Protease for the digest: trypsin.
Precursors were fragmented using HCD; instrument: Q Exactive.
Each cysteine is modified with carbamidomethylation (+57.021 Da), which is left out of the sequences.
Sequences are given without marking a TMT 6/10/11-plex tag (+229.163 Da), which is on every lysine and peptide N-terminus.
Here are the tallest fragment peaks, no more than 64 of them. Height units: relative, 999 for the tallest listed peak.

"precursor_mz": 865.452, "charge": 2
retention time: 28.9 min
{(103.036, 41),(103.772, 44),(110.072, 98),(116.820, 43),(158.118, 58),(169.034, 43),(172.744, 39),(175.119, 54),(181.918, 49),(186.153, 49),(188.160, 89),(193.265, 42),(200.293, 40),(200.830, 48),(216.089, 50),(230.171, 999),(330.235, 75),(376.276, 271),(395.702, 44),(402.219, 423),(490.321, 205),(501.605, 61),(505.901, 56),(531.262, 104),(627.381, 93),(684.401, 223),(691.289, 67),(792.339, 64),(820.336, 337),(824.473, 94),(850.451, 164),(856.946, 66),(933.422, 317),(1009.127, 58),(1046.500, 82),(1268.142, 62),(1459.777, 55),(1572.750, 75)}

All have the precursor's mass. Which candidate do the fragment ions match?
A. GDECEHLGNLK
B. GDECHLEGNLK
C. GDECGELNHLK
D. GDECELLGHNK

Answer: D

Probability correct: 99%
Ions assigned: 376.276: y1, 490.321: y2, 627.381: y3, 684.401: y4, 402.219: b2, 531.262: b3, 691.289: b4, 820.336: b5, 933.422: b6, 1046.500: b7, 792.339: a5, 856.946: precursor-NH3++, 110.072: immonium H, 230.171: cleaved tag